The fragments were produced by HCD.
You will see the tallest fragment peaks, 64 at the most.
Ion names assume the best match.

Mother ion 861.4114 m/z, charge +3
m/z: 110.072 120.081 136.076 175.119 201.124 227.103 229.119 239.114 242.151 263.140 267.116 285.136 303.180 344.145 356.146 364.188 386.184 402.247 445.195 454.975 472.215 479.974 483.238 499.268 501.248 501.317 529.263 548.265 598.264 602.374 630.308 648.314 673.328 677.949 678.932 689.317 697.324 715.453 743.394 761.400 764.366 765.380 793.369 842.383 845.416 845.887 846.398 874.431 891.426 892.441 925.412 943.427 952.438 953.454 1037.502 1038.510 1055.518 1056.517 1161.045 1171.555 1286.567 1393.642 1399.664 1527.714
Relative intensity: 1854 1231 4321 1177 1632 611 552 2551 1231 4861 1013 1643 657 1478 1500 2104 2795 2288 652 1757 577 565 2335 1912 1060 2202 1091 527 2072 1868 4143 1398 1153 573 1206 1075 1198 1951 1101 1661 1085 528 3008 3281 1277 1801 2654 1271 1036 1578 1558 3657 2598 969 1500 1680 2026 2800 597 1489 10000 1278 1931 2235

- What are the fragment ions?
  263.140  y2 +PF
364.188  y3 +T
501.248  y4 +H
648.314  y5 +F
761.400  y6 +I
892.441  y7 +M
1055.518  y8 +Y
598.264  b6
842.383  b8 +PF
943.427  b9 +T
472.215  b9^2
1056.517  b10 +L
1171.555  b11 +D
1286.567  b12 +D
1399.664  b13 +L
1527.714  b14 +Q
764.366  b14^2
845.887  b15^2 +Y
483.238  y4-18
630.308  y5-18
743.394  y6-18
874.431  y7-18
1037.502  y8-18
1393.642  y11-18
697.324  y11-18^2
925.412  b9-18
1038.510  b10-18
201.124  LD-28 internal
229.119  LD internal
239.114  HT internal
242.151  LQ internal
285.136  FH internal
344.145  LDD internal
386.184  FHT internal
445.195  TLDD internal
499.268  IFHT internal
529.263  MIFH internal
689.317  PFTLDD internal
110.072  immonium H
120.081  immonium F
136.076  immonium Y

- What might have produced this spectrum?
  [Gln->pyro-Glu]-QAGSDRPFTLDDLQYMIFHTPF
How sure: high, 99%

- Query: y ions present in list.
  y2, y3, y4, y5, y6, y7 and y8.